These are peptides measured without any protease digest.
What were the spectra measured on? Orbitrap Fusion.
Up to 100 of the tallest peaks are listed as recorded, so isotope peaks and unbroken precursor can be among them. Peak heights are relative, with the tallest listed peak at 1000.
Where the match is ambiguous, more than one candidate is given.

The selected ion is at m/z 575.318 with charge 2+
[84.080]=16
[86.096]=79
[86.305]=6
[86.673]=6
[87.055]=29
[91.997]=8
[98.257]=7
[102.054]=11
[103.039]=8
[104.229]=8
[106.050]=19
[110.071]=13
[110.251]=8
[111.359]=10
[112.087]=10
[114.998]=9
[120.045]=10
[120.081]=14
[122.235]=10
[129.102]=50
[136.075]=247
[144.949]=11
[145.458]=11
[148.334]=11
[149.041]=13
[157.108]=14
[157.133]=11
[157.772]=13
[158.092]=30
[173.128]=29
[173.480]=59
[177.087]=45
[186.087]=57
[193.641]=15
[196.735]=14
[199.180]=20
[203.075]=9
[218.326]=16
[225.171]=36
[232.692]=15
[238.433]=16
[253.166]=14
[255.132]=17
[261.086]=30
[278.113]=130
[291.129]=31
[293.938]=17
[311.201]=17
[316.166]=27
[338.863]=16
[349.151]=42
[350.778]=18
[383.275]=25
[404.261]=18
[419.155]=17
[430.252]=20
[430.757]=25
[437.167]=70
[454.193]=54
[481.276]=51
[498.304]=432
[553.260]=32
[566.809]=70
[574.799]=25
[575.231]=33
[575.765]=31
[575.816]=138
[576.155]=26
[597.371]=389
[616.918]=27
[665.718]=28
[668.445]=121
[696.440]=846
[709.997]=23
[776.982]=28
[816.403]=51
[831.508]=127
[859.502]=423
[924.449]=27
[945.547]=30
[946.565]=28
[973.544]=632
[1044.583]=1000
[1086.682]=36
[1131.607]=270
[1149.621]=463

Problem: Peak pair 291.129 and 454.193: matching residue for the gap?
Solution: The observed gap, 163.064, agrees with the residue mass of tyrosine (Y), 163.063.

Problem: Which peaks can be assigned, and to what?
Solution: 106.050 [y1] | 177.087 [y2] | 291.129 [y3] | 454.193 [y4] | 553.260 [y5] | 383.275 [b3] | 498.304 [b4] | 597.371 [b5] | 696.440 [b6] | 859.502 [b7] | 430.252 [b7++] | 973.544 [b8] | 1044.583 [b9] | 437.167 [y4-NH3] | 253.166 [b2-NH3] | 481.276 [b4-NH3] | 668.445 [a6] | 831.508 [a7] | 945.547 [a8] | 1149.621 [prec] | 158.092 [int NA-CO] | 186.087 [int NA] | 278.113 [int YN] | 349.151 [int YNA] | 86.096 [Imm-L/I] | 87.055 [Imm-N] | 112.087 [Imm-R-NH3] | 136.075 [Imm-Y]

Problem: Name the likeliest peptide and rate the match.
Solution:
#1 RIIDVVYNAS: 99%

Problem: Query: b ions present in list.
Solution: b3, b4, b5, b6, b7, b8 and b9.